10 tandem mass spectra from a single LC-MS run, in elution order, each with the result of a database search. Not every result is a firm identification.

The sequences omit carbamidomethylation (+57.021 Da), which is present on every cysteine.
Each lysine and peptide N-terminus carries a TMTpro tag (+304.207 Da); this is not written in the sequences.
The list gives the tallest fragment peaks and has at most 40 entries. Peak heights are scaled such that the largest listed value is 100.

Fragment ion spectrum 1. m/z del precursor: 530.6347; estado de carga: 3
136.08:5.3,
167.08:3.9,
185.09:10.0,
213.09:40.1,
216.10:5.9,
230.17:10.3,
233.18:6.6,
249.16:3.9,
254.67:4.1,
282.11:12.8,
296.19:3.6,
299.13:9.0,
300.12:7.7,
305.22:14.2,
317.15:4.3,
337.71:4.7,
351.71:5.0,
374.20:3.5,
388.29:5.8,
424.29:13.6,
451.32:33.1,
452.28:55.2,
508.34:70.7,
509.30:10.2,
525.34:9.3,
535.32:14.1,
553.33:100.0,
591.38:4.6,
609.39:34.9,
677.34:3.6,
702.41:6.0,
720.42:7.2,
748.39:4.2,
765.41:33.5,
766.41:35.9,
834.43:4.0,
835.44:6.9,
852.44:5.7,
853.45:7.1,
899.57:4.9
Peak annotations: y1 at 451.32, y2 at 508.34, y2++ at 254.67, y3 at 609.39, b1 at 452.28, b2 at 553.33, b4 at 765.41, b5 at 852.44, y3-H2O at 591.38, y3-H2O++ at 296.19, y4-NH3 at 720.42, b2-H2O at 535.32, b5-H2O at 834.43, a1 at 424.29, a2 at 525.34, int. PD-CO at 185.09, int. PD at 213.09, int. SQ at 216.10, int. PDS-H2O at 282.11, int. SQT-H2O at 299.13, int. PDS at 300.12, int. SQT at 317.15, whole tag at 305.22, b4 isotope at 766.41, b5-H2O isotope at 835.44, b5 isotope at 853.45
Peptide matches:
1. FTPDSQTGK isolated at M+1	99%
Formula: C58[13C]14H115N13[15N]4O22; Calculated monoisotopic mass: 1587.8754 Da; Intensity explained: 88%; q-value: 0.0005

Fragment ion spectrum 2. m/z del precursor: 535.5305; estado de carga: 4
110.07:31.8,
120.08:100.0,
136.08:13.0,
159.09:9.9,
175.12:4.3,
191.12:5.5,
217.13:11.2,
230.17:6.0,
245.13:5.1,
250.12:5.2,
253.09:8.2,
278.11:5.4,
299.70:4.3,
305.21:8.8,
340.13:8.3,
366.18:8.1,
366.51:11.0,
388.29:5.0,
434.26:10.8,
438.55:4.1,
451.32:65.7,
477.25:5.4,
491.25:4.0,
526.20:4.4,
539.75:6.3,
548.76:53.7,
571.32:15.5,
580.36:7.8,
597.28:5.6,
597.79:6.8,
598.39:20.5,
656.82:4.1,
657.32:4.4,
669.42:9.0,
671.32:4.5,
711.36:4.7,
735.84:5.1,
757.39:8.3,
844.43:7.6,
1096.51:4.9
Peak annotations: y1 at 451.32, y2 at 598.39, y2++ at 299.70, y3 at 669.42, b1 at 434.26, b2 at 571.32, b3 at 757.39, b4 at 844.43, b5++ at 491.25, b6 at 1096.51, b6++ at 548.76, b6+++ at 366.18, b7++ at 597.28, b6-H2O++ at 539.75, int. PF-CO at 217.13, int. PF at 245.13, int. HD at 253.09, int. SHD at 340.13, int. WSHD at 526.20, Imm-H at 110.07, Imm-F at 120.08, Imm-W at 159.09, whole tag at 305.21, b6+++ isotope at 366.51, b7++ isotope at 597.79
Peptide matches:
1. EHWSHDPFEAFK isolated at M+1	99%
Formula: C88[13C]14H142N20[15N]4O26; Calculated monoisotopic mass: 2137.0878 Da; Intensity explained: 84%; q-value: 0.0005

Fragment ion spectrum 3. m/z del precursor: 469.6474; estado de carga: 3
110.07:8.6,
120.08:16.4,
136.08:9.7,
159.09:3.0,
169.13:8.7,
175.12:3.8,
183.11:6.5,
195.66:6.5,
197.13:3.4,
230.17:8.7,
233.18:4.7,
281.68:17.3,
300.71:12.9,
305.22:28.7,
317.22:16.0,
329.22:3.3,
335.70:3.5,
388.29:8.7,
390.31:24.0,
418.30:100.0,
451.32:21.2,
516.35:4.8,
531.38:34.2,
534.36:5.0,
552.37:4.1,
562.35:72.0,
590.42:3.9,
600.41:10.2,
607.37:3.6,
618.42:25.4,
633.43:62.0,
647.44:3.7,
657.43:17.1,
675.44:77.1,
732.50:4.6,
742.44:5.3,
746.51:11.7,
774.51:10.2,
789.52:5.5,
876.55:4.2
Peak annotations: y1 at 451.32, y2 at 534.36, y3 at 633.43, y3++ at 317.22, y4 at 732.50, y5 at 789.52, y6 at 876.55, b1 at 418.30, b2 at 531.38, b3 at 618.42, b4 at 675.44, b5 at 774.51, y2-H2O at 516.35, b3-H2O at 600.41, b4-H2O at 657.43, a1 at 390.31, a3 at 590.42, a4 at 647.44, a5 at 746.51, int. VT(-h2o) at 183.11, whole tag at 305.22
Peptide matches:
1. ILSGVVT(-h2o)K	90%
Formula: C53[13C]14H117N11[15N]4O16; Calculated monoisotopic mass: 1405.9154 Da; Intensity explained: 70%; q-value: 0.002

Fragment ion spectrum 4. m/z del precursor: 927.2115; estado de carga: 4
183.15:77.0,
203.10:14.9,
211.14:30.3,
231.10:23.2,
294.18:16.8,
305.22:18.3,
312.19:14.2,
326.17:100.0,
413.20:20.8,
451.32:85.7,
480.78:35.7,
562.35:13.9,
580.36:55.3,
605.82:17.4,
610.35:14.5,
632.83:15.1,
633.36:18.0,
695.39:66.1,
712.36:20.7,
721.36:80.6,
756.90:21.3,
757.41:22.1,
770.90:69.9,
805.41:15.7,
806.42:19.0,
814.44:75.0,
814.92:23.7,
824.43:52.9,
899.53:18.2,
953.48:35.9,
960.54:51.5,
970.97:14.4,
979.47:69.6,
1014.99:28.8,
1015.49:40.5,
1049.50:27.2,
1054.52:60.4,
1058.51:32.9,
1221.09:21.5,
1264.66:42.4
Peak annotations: y1 at 451.32, y2 at 580.36, y3 at 695.39, y4 at 824.43, y5 at 953.48, y6 at 1054.52, y8 at 1264.66, y8++ at 632.83, b3 at 633.36, b6 at 960.54, b6++ at 480.78, b8++ at 605.82, b11++ at 721.36, b12++ at 770.90, b16++ at 979.47, b17++ at 1014.99, b18++ at 1058.51, b21++ at 1221.09, y2-H2O at 562.35, y4-H2O at 806.42, b11-H2O++ at 712.36, b13-H2O++ at 805.41, b16-NH3++ at 970.97, b18-H2O++ at 1049.50, int. PL-CO at 183.15, int. TE-CO at 203.10, int. PL at 211.14, int. TE at 231.10, int. PIT-H2O at 294.18, int. PIT at 312.19, int. PLD at 326.17, int. SPLD at 413.20, whole tag at 305.22, b17++ isotope at 1015.49
Peptide matches:
1. RGDVIDYSSSGVSTNDASPLDPITEEDEK isolated at M+1	99%
Formula: C144[13C]14H252N36[15N]4O61; Calculated monoisotopic mass: 3703.8198 Da; Intensity explained: 88%; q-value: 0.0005

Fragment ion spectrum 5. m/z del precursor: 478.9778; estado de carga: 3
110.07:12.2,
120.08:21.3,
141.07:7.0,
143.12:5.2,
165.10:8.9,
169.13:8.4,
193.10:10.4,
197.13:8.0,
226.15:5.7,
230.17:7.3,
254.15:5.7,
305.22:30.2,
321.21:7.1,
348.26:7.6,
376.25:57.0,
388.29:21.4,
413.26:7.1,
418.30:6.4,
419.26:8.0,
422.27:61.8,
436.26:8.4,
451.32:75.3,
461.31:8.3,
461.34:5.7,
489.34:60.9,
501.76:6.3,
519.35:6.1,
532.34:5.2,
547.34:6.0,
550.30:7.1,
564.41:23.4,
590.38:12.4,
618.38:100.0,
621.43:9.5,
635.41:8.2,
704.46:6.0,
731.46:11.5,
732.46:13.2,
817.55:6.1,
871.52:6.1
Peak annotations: y1 at 451.32, y2 at 564.41, y3 at 621.43, y4 at 704.46, y5 at 817.55, b1 at 376.25, b2 at 489.34, b3 at 618.38, b4 at 731.46, b6 at 871.52, a1 at 348.26, a2 at 461.34, a3 at 590.38, int. T(-h2o)G at 141.07, int. LT(-h2o)-CO at 169.13, int. LT(-h2o) at 197.13, int. LT(-h2o)G at 254.15, whole tag at 305.22
Peptide matches:
1. ALELT(-h2o)GLK	90%
Formula: C54[13C]14H117N11[15N]4O17; Calculated monoisotopic mass: 1433.9103 Da; Intensity explained: 64%; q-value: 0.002

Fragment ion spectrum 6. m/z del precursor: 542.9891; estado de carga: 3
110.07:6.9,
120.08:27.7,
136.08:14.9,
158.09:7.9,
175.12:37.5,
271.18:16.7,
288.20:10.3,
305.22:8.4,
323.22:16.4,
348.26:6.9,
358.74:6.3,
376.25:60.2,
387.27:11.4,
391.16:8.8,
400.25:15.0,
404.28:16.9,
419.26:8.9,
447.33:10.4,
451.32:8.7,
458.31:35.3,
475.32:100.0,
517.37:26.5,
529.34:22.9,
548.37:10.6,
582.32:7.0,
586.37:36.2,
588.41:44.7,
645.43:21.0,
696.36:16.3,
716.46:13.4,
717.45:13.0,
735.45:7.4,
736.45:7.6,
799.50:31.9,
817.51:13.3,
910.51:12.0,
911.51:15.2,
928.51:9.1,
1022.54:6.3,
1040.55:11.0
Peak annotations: y1 at 175.12, y2 at 288.20, y3 at 387.27, y4 at 458.31, y5 at 529.34, y6 at 586.37, y9 at 910.51, b1 at 376.25, b2 at 475.32, b3 at 588.41, b4 at 717.45, b6 at 928.51, y1-NH3 at 158.09, y2-NH3 at 271.18, a1 at 348.26, a2 at 447.33, whole tag at 305.22
Peptide matches:
1. AVLENN(-nh3)LGAAVLR	35%
2. AVLEN(-nh3)NLGAAVLR	35%
3. other	30%
The peaks do not settle the modification site.

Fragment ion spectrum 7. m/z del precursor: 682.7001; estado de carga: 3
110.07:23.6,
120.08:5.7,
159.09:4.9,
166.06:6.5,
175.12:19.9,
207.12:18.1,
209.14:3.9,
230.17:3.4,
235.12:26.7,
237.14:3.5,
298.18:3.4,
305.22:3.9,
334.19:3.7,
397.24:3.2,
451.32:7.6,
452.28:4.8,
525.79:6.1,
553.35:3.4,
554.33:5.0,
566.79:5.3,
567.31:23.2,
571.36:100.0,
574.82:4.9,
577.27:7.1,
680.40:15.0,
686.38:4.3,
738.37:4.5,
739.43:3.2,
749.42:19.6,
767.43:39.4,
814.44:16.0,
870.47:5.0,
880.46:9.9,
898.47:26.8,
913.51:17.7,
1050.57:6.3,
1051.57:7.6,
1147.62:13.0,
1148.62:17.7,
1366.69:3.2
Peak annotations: y1 at 175.12, y5 at 571.36, y6 at 686.38, y7 at 814.44, y8 at 913.51, y9 at 1050.57, y9++ at 525.79, y10 at 1147.62, b1 at 452.28, b2 at 567.31, b3 at 680.40, b4 at 767.43, b5 at 898.47, b7++ at 566.79, y5-H2O at 553.35, y5-NH3 at 554.33, b4-H2O at 749.42, b5-H2O at 880.46, a4 at 739.43, a5 at 870.47, int. PH-CO at 207.12, int. HV-CO at 209.14, int. PH at 235.12, int. HV at 237.14, int. PSL at 298.18, int. PHV at 334.19, int. PSLV at 397.24, int. PHVQD at 577.27, Imm-H at 110.07, Imm-F at 120.08, whole tag at 305.22, y9 isotope at 1051.57, y10 isotope at 1148.62
Peptide matches:
1. FDLSMPHVQDPSLVR isolated at M+1	99%
Formula: C85[13C]7H146N22[15N]2O26S; Calculated monoisotopic mass: 2044.0736 Da; Intensity explained: 93%; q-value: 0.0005

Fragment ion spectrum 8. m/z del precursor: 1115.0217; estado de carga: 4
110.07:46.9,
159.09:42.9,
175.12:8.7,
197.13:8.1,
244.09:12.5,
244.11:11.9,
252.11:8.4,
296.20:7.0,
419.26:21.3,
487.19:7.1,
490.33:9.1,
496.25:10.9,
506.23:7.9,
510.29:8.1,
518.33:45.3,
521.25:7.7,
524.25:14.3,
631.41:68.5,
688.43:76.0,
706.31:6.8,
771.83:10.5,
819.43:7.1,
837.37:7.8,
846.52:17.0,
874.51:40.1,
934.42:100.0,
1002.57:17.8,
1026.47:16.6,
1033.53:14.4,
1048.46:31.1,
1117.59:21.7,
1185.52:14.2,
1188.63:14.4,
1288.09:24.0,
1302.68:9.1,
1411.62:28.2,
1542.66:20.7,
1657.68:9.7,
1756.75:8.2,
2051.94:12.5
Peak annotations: y1 at 175.12, y5 at 521.25, y8 at 837.37, y9 at 934.42, y10 at 1048.46, y11 at 1185.52, y13 at 1411.62, y13++ at 706.31, y14 at 1542.66, y14++ at 771.83, y15 at 1657.68, y16 at 1756.75, y19 at 2051.94, y19++ at 1026.47, y24++ at 1288.09, b1 at 419.26, b2 at 518.33, b3 at 631.41, b4 at 688.43, b5 at 874.51, b6 at 1002.57, b7 at 1117.59, b8 at 1188.63, b9 at 1302.68, a2 at 490.33, a5 at 846.52, int. PV at 197.13, int. QD at 244.09, int. GW at 244.11, int. HN at 252.11, int. PVV at 296.20, int. GWQD at 487.19, int. PVVVD at 510.29, int. PTTSH at 524.25, Imm-H at 110.07, Imm-W at 159.09
Peptide matches:
1. NVLGWQDANSTEFDPTTSHPVVVDMPEHNPGQMGGTMR isolated at M+1	90%
2. NVLGWQDAN(deam)STEFDPTTSHPVVVDMPEHNPGQMGGTMR	5%
Deamidation and a 13C precursor both add about 1 Da.
Formula: C184[13C]7H292N52[15N]2O63S3; Calculated monoisotopic mass: 4455.0643 Da; Intensity explained: 95%; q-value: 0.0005

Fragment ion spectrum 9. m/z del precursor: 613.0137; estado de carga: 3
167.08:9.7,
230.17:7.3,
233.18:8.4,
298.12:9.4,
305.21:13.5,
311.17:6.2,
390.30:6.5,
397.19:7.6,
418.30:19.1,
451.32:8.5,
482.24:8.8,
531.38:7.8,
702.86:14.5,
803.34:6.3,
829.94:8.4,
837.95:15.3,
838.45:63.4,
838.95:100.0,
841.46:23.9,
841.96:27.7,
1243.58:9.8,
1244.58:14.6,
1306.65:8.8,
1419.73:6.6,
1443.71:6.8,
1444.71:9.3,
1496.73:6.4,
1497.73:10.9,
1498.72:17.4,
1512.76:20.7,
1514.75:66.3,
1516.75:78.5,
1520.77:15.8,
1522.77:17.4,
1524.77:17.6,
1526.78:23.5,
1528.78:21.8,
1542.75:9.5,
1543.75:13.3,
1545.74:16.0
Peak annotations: y1 at 451.32, y5++ at 482.24, y8 at 1306.65, y9 at 1419.73, b1 at 418.30, b2 at 531.38, a1 at 390.30, whole tag at 305.21
Peptide matches:
1. LITLEEEMTK with a sodium ion in place of a proton (+21.982 Da) (unlocalised)	35%
2. other	65%

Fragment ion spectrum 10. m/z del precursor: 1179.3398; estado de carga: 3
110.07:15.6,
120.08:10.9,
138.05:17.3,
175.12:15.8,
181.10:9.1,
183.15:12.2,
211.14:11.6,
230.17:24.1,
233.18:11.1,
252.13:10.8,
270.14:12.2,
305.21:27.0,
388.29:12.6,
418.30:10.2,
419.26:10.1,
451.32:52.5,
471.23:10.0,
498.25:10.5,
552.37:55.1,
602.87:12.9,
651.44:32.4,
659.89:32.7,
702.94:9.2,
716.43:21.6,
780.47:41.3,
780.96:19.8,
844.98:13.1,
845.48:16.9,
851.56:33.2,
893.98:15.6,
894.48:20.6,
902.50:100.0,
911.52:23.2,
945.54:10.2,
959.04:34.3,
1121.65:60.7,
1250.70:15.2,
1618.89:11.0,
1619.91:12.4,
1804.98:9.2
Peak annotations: y1 at 451.32, y2 at 552.37, y3 at 651.44, y4 at 780.47, y5 at 911.52, y7 at 1121.65, y8 at 1250.70, y12 at 1618.89, b1 at 419.26, b2 at 851.56, b5++ at 602.87, b6++ at 659.89, b7++ at 716.43, b9++ at 844.98, b10++ at 902.50, b11++ at 959.04, b10-NH3++ at 893.98, int. LP-CO at 183.15, int. LP at 211.14, int. PTA-H2O at 252.13, int. PTA at 270.14, int. EPLM at 471.23, int. PTAVE at 498.25, whole tag at 305.21, b9++ isotope at 845.48, b10-NH3++ isotope at 894.48
Peptide matches:
1. NKPQQNLQEDLPTAVEPLMEVTK isolated at M+1	90%
Formula: C137[13C]21H263N33[15N]6O48S; Calculated monoisotopic mass: 3533.9585 Da; Intensity explained: 79%; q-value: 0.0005

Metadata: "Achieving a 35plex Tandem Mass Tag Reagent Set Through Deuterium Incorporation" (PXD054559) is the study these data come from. The sample under study is from Homo sapiens. The study extends TMTpro isobaric tagging to a 35-plex set by adding deuterium-containing reporter variants, normalising non-deuterated and deuterated channels as separate sub-plexes joined by a bridge channel. The approach was applied to compare protein expression between human cell lines and to a cysteine chemoproteomics experiment for compounds binding Pin1 cysteine-113. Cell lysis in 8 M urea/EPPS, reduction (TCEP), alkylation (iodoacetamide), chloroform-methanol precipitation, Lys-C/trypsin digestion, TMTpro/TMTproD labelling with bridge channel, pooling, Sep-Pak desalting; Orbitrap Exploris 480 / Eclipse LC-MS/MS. Recorded for this sample: material: cells. Proteins were digested with trypsin. Fragmentation method: HCD.